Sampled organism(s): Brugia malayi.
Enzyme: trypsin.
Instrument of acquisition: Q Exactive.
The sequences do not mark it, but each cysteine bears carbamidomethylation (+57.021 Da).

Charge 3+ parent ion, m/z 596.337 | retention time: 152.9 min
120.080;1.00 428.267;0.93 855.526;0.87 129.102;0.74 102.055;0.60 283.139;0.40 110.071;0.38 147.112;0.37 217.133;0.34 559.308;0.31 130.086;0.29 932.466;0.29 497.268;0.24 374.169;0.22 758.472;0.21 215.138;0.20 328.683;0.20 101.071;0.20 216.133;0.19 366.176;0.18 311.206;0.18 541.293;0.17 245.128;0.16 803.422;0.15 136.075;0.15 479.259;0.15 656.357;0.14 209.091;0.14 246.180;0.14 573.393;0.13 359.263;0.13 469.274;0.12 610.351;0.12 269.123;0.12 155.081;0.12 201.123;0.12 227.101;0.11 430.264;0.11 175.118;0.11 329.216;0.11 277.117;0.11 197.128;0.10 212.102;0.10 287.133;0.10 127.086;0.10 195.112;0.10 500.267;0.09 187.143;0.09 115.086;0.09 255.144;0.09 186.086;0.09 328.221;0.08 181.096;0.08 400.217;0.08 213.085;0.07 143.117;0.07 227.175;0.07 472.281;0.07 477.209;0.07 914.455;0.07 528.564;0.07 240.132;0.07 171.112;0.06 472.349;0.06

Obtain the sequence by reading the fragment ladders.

The 3+ precursor ion, m/z 596.337, has neutral mass 1785.989 Da.

The y-ion series, read from the C-terminus, with a start of 19.018 (water plus a proton):
y1 147.112: +128.094 = K
y2 246.180: +99.068 = V
y3 359.263: +113.083 = L/I
y4 472.349: +113.086 = L/I
y5 573.393: +101.044 = T
y7 758.472: +185.079 = a gap, perhaps A + N, or G + Q
y8 855.526: +97.054 = P
Mass difference, last y ion to MH+: 931.47 = an unread stretch

From the N-terminus, the b series, with one proton (1.007) as its origin:
b2 216.133: +215.126 = a gap, perhaps K + S
b3 329.216: +113.083 = L/I
b4 430.264: +101.048 = T
b5 559.308: +129.044 = E
b6 656.357: +97.049 = P
b7 803.422: +147.065 = F
b8 932.466: +129.044 = E

What the steps support is (215.126 Da)LTEPFEP(185.079 Da)TLLVK; they leave the rest open. Leu and Ile weigh the same, so both are written L.

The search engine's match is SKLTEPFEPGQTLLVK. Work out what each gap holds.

215.126 Da is SK, whose residues add up to 215.127.
185.079 Da is GQ, whose residues add up to 185.080.
The whole peptide comes to 1785.988 Da, against 1785.989 measured.

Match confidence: confident
Peak identities: 120.080 is Imm-F; 428.267 is y8++; 855.526 is y8; 129.102 is y1-H2O; 102.055 is Imm-E; 283.139 is int PGQ; 147.112 is y1; 217.133 is int PF-CO; 559.308 is b5; 130.086 is y1-NH3; 932.466 is b8; 497.268 is int PGQTL; 374.169 is int EPF; 758.472 is y7; 215.138 is int LT; 328.683 is b6++; 101.071 is Imm-Q; 216.133 is b2; 311.206 is b3-H2O; 541.293 is b5-H2O; 245.128 is int PF; 803.422 is b7; 656.357 is b6; 209.091 is int EP-H2O; 246.180 is y2; 573.393 is y5; 359.263 is y3; 610.351 is int PGQTLL; 269.123 is int GQT-H2O; 155.081 is int PG; 227.101 is int EP; 430.264 is b4; 329.216 is b3; 277.117 is int FE; 197.128 is int LT-H2O; 287.133 is int GQT; 127.086 is int PG-CO; 187.143 is int LT-CO; 186.086 is int GQ; 328.221 is int TLL; 400.217 is int GQTL; 227.175 is int LL; 914.455 is b8-H2O; 472.349 is y4